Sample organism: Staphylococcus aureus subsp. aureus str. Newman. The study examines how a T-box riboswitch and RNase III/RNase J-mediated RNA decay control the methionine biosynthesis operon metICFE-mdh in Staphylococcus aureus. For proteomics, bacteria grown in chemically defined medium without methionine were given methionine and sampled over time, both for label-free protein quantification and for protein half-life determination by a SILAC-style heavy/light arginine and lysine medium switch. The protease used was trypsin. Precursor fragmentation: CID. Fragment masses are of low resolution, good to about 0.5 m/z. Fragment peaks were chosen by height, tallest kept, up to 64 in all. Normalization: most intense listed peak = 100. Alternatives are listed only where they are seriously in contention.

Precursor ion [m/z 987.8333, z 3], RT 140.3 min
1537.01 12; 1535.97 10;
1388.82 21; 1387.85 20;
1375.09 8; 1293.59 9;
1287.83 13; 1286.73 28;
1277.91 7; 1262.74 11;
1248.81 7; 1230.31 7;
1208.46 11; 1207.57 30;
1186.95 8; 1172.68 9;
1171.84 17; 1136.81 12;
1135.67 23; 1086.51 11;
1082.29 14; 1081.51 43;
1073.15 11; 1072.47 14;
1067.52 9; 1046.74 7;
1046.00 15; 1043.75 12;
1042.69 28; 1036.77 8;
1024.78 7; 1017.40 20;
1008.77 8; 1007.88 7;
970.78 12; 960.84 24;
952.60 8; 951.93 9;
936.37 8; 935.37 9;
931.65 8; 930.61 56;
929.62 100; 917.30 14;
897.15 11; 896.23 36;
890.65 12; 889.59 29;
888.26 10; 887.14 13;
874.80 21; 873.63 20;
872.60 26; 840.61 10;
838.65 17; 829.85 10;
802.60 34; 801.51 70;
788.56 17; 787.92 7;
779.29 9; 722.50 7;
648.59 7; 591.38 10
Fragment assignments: {"y9": 929.62, "y7": 801.51, "y9 isotope": 930.61, "b19²⁺": 1081.51, "b15²⁺": 896.23, "y7 isotope": 802.60, "y10": 1042.69, "y12": 1286.73, "y8": 872.60, "b16²⁺": 960.84, "y21²⁺ or a9": 1135.67, "y13 isotope": 1388.82, "b17²⁺": 1017.40, "y13": 1387.85, "y11": 1171.84, "b14²⁺": 838.65, "b15-H2O²⁺ or b24³⁺": 887.14, "y12 isotope": 1287.83, "y10 isotope": 1043.75, "b10": 1262.74, "y5": 591.38, "y11 isotope": 1172.68, "b7": 935.37, "b18-H2O²⁺": 1036.77, "b13²⁺": 787.92, "y10-H2O": 1024.78}
Candidate: EYENRKDDIVQAITDELGAPLSLSER
Certainty: 0.90
Modifications: none
Calculated mass: 2960.4727 Da
Precursor error: +1.8 ppm
Bond coverage: 10 of 25
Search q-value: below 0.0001
Protein's organism: Staphylococcus aureus
Measured neutral mass: 2960.478 Da
Residues whose order the peaks leave open: E1-D7, D8-V10, Q11-I13, P20-L21, S22-R26